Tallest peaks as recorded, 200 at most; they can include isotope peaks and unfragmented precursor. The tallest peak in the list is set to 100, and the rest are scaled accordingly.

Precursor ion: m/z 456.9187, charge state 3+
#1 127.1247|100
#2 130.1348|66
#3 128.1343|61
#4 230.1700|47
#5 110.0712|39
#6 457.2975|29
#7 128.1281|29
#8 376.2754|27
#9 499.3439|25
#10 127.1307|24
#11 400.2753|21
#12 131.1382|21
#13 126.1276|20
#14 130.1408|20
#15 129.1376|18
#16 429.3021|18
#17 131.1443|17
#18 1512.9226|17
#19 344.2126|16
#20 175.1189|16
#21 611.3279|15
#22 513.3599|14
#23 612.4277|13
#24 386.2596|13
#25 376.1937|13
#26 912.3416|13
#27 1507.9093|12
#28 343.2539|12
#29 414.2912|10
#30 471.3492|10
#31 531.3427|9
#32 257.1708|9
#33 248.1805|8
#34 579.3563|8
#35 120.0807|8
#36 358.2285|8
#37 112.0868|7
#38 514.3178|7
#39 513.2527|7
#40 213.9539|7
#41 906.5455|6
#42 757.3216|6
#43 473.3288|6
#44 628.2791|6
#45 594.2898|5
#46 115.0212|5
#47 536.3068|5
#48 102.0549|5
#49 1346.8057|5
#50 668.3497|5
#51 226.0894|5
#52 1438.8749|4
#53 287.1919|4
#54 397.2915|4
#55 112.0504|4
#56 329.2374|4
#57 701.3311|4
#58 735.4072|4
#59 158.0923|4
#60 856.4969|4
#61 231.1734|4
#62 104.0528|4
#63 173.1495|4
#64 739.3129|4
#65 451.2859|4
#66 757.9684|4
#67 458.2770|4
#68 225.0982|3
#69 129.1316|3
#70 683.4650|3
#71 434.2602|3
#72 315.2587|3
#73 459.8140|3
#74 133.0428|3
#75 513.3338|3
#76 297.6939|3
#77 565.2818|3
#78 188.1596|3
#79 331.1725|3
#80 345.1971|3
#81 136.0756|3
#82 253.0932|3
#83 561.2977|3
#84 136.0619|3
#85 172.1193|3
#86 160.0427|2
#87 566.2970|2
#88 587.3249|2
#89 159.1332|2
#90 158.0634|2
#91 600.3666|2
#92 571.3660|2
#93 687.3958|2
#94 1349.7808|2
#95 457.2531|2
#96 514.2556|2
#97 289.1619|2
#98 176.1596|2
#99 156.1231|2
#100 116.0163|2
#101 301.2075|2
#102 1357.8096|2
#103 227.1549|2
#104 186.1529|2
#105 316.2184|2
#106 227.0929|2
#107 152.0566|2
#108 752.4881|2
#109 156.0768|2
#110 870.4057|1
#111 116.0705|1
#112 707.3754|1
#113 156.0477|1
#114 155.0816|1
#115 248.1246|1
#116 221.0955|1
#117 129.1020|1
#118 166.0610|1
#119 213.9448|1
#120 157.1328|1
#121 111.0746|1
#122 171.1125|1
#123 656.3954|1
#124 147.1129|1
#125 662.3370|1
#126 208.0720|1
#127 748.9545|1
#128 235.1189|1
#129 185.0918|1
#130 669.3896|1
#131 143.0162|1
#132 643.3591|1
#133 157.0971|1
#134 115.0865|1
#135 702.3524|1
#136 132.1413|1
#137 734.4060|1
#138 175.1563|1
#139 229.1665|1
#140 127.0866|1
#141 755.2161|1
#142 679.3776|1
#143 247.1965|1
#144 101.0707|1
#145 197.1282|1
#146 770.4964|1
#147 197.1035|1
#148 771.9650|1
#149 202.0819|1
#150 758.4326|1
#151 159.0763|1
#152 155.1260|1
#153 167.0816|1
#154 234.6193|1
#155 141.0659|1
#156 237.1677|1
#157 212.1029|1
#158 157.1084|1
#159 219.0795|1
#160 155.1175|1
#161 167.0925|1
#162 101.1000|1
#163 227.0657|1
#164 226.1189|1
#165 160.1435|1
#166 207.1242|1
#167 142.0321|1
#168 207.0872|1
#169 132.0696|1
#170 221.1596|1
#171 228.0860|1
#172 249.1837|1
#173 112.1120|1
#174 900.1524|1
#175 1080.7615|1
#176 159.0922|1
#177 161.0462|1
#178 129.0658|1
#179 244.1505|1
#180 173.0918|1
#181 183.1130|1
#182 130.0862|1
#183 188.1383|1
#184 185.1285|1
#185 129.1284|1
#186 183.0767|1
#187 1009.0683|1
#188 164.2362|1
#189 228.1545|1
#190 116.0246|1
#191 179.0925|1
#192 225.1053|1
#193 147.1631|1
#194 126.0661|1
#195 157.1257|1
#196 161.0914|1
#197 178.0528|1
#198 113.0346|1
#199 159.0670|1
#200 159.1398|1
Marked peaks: 175.1189 -> y1, 289.1619 -> y2, 376.1937 -> y3, 513.2527 -> y4, 628.2791 -> y5, 757.3216 -> y6, 870.4057 -> y7, 343.2539 -> b1, 400.2753 -> b2, 499.3439 -> b3, 612.4277 -> b4, 856.4969 -> b6, 157.1084 -> y1-H2O, 158.0923 -> y1-NH3, 248.1246 -> y4-H2O++, 739.3129 -> y6-H2O, 315.2587 -> a1, 471.3492 -> a3, 102.0549 -> immonium E, 110.0712 -> immonium H, 112.0868 -> immonium R-NH3, 230.1700 -> tag ion, 126.1276 -> tag reporter, 127.1247 -> tag reporter, 127.1307 -> tag reporter, 128.1281 -> tag reporter, 128.1343 -> tag reporter, 129.1284 -> tag reporter, 129.1316 -> tag reporter, 129.1376 -> tag reporter, 130.1348 -> tag reporter, 130.1408 -> tag reporter, 131.1382 -> tag reporter, 131.1443 -> tag reporter, 111.0746 -> immonium H isotope, 132.1413 -> tag reporter isotope, 231.1734 -> tag ion isotope, 514.2556 -> y4 isotope
Proposed sequence: (tmt)-LGVIEDHSNR
Confidence in the match: 99%
Calculated mass: 1367.7360 Da
Explained intensity: 56%
Backbone bonds with an ion: 9 of 9
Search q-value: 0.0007
Order not fixed by the main ion series: none

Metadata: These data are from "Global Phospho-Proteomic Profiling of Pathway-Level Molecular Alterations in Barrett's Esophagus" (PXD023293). The sample was prepared from Homo sapiens. Sample details: material: esophageal biopsy; multiplexed: Barrett's esophagus, paired adjacent normal and non-Barrett's control biopsies. The protein sample was treated with trypsin for digestion. Spectra were acquired on Q Exactive HF-X. These are deconvoluted peaks, so an ion of higher charge, the precursor included, can appear at its 1+ m/z.